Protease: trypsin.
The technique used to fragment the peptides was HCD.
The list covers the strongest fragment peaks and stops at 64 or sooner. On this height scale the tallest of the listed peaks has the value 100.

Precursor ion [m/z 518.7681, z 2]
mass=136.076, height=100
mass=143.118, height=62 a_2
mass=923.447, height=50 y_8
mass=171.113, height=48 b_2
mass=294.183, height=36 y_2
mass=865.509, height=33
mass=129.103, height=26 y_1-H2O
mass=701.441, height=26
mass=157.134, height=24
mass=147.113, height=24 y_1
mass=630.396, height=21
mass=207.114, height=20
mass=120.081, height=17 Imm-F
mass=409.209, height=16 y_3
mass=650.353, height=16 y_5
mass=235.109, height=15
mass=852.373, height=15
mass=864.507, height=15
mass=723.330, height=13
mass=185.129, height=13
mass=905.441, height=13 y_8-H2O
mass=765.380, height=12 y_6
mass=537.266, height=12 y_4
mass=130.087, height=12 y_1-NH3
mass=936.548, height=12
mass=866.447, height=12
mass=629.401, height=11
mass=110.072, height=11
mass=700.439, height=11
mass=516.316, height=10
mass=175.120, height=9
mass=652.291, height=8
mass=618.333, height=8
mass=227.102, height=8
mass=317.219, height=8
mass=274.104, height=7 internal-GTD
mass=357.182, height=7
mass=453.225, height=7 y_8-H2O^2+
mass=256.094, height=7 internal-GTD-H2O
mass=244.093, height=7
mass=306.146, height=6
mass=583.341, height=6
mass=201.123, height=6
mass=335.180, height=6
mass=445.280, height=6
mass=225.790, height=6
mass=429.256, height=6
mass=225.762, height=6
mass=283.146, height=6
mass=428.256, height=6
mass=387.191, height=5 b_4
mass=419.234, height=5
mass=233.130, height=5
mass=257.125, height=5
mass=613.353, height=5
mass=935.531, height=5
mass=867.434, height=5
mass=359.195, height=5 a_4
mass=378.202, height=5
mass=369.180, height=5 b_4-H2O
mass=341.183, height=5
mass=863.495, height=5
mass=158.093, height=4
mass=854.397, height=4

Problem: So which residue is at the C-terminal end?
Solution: Lysine (K).

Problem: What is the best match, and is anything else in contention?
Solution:
#1 IGTDIQDFK - 0.99

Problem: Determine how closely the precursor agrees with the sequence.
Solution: Error -2.0 ppm vs. calculated m/z 518.7691.

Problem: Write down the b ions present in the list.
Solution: b2 and b4.

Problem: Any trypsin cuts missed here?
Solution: No missed sites.